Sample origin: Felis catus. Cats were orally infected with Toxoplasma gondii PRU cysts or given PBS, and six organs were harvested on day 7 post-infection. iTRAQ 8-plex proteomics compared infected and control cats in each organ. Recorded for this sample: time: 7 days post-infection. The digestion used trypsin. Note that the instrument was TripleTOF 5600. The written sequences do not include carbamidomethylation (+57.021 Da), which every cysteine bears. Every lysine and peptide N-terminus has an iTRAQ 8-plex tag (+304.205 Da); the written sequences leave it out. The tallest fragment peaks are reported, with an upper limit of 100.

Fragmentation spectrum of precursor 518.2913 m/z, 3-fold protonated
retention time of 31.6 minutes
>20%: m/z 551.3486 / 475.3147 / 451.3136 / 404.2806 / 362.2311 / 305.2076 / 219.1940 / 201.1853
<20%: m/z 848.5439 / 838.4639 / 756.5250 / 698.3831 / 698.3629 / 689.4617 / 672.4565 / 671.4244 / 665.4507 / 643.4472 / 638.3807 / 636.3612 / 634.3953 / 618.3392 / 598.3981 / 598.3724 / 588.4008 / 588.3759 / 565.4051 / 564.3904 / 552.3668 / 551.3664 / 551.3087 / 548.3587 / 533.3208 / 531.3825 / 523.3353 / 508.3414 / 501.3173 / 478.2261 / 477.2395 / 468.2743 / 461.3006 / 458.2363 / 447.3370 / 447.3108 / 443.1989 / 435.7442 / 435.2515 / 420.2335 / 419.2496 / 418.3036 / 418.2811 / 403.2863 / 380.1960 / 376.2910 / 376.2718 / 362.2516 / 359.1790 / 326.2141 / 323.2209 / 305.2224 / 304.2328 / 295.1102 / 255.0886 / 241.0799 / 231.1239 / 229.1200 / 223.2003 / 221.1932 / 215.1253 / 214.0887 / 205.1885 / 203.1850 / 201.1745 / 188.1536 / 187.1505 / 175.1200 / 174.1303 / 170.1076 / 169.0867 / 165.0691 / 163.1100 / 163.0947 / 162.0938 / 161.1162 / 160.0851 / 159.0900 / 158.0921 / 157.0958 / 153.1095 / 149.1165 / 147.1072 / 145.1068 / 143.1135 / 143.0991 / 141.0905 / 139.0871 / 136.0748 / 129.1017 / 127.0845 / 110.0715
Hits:
1. VFM(+15.99)QEFK 95%
PTMs: oxidation on M3
Elemental formula: C58[13C]14H113N15[15N]2O18S
Theoretical neutral mass: 1551.8581 Da
Explained intensity: 17%
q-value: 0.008
Protein's organism: Felis catus
Precursor neutral mass: 1551.852 Da
Fragment ions: 404.2806 -> b1; 451.3136 -> y1; 551.3486 -> b2; 698.3831 -> b3; 838.4639 -> y4-NH3